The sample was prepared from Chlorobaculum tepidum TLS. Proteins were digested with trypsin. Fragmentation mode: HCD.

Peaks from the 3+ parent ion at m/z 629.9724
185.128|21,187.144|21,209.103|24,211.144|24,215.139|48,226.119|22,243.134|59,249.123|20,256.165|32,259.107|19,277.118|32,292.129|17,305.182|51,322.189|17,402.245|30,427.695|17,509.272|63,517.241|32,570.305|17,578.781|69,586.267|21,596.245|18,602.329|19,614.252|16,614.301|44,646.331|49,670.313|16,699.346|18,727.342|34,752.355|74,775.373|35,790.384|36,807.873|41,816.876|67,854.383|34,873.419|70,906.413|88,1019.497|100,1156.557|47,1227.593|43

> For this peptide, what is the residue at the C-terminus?
That is lysine (K).

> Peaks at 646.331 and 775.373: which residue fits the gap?
That is a gap of 129.042, so it matches glutamate (E) (residue mass 129.043).

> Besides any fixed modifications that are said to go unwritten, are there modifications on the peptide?
No, nothing to report.

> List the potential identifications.
AALEFEAHLMEHGFGTK
Confidence: very high
Also possible: none found

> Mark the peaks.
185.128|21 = internal AL,187.144|21 = ?,209.103|24 = internal AH,211.144|24 = ?,215.139|48 = internal LE-28,226.119|22 = ?,243.134|59 = internal LE,249.123|20 = internal EF-28,256.165|32 = b3,259.107|19 = internal EF-18,277.118|32 = internal EF,292.129|17 = ?,305.182|51 = y3,322.189|17 = internal AHL,402.245|30 = ?,427.695|17 = ?,509.272|63 = y5,517.241|32 = ?,570.305|17 = ?,578.781|69 = y10^2,586.267|21 = ?,596.245|18 = ?,602.329|19 = ?,614.252|16 = ?,614.301|44 = y11^2,646.331|49 = y6,670.313|16 = y12-17^2,699.346|18 = ?,727.342|34 = ?,752.355|74 = y13^2,775.373|35 = y7,790.384|36 = ?,807.873|41 = y14-18^2,816.876|67 = y14^2,854.383|34 = ?,873.419|70 = y15^2,906.413|88 = y8,1019.497|100 = y9,1156.557|47 = y10,1227.593|43 = y11

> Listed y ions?
y3, y5, y6, y7, y8, y9, y10, y11, y13, y14 and y15.

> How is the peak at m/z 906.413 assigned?
m/z 906.413 is y8: the last 8 residues (MEHGFGTK), charge 1+.

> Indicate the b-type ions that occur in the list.
b3.